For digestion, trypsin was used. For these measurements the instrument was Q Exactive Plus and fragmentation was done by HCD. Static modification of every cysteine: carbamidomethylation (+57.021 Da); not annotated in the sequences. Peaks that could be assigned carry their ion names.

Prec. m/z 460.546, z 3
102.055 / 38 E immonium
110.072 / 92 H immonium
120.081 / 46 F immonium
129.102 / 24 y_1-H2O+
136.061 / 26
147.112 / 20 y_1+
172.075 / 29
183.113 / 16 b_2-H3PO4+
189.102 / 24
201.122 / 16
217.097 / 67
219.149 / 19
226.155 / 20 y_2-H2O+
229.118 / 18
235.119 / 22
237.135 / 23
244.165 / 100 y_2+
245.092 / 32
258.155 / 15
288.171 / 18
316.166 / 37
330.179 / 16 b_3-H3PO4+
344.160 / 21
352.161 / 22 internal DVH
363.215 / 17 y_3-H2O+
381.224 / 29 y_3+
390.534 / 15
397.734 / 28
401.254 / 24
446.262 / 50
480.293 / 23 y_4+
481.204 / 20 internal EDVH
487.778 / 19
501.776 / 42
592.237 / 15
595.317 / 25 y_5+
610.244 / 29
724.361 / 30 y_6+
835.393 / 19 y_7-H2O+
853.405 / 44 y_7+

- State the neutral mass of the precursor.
  1378.616 Da, obtained as 3 × (m/z − 1.00728).

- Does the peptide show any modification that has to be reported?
  Yes. Modification entry: phosphorylation on S2.

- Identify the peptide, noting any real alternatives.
  IS[Phospho]FVEEDVHPK 99%

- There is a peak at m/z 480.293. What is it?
  Peak at m/z 480.293, assigned y_4+: the last 4 residues (VHPK), charge 1+.

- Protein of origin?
  Protein ELYS (AHCTF1, Q8WYP5), residues 1231 to 1241.